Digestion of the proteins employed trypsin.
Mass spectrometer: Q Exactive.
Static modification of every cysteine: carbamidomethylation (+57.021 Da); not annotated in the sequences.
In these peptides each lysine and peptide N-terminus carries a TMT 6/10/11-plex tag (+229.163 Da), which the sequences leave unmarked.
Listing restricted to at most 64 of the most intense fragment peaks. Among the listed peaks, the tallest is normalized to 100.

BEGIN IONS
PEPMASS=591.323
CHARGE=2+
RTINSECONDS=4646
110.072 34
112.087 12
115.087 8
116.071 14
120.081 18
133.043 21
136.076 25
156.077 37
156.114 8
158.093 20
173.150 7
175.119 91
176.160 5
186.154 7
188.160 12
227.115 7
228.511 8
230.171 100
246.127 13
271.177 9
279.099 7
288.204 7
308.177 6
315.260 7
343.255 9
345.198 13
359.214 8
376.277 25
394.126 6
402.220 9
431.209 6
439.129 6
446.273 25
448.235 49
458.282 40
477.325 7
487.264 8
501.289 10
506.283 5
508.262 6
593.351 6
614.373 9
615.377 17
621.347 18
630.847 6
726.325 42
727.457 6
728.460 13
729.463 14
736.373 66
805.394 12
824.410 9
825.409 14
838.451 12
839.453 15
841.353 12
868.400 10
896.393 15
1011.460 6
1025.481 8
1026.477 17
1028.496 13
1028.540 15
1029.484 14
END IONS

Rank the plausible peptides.
DYLDSAIR [high]

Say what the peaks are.
* 112.087 = R-NH3 immonium
* 136.076 = Y immonium
* 158.093 = y1-NH3
* 175.119 = y1
* 230.171 = whole tag
* 271.177 = y2-NH3
* 288.204 = y2
* 345.198 = b1
* 446.273 = y4
* 508.262 = b2
* 593.351 = a3
* 621.347 = b3
* 736.373 = b4
* 805.394 = b5-H2O